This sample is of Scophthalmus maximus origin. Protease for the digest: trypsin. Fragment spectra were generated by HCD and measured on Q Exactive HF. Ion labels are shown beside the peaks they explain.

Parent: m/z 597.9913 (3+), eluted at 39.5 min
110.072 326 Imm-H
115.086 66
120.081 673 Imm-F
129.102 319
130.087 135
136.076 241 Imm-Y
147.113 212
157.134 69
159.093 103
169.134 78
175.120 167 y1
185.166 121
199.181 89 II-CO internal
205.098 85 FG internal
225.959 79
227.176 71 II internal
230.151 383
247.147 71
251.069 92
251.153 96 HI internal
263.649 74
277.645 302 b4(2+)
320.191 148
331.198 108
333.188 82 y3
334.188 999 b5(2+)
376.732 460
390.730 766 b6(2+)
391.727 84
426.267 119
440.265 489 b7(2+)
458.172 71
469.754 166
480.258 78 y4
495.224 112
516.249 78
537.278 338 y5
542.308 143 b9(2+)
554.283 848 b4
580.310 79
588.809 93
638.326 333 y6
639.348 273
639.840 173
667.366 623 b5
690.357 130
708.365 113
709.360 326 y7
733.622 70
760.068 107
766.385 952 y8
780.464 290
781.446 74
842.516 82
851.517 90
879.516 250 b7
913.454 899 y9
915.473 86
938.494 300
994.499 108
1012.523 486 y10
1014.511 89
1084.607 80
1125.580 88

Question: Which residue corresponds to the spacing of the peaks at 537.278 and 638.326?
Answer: Gap 101.048: threonine (T), residue mass 101.048.

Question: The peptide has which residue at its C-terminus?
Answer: Arginine, R.

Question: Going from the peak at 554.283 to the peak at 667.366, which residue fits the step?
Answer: gap=113.083; residue=leucine or isoleucine (L/I); residue mass=113.084

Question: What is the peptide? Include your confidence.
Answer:
- RPYHIIVFGATGFTGR | confident

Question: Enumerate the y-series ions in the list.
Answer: y1, y3, y4, y5, y6, y7, y8, y9 and y10.